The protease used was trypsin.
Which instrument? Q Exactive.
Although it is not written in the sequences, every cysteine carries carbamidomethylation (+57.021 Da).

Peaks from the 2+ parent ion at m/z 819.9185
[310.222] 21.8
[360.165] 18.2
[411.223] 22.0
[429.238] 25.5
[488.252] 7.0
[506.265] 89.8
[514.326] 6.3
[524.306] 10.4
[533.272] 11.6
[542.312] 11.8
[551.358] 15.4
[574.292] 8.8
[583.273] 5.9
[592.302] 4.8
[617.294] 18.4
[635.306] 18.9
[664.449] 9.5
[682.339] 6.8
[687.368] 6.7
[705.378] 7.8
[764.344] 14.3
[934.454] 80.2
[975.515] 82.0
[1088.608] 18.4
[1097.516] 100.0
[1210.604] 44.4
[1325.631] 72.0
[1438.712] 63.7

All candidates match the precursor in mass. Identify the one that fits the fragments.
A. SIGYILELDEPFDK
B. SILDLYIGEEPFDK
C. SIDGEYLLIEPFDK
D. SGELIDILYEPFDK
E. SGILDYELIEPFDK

Option B. In terms of matched b and y ions, the counts are 3 for A, 11 for B, 3 for C, 2 for D and 2 for E.

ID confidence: secure, 99%
Annotation:
y4+ 506.265
y5+ 635.306
y6+ 764.344
y8+ 934.454
y9+ 1097.516
y10+ 1210.604
y11+ 1325.631
y12+ 1438.712
b4+ 429.238
b5+ 542.312
b6+ 705.378
y4-H2O+ 488.252
y5-H2O+ 617.294
b4-H2O+ 411.223
b5-H2O+ 524.306
b6-H2O+ 687.368
a5+ 514.326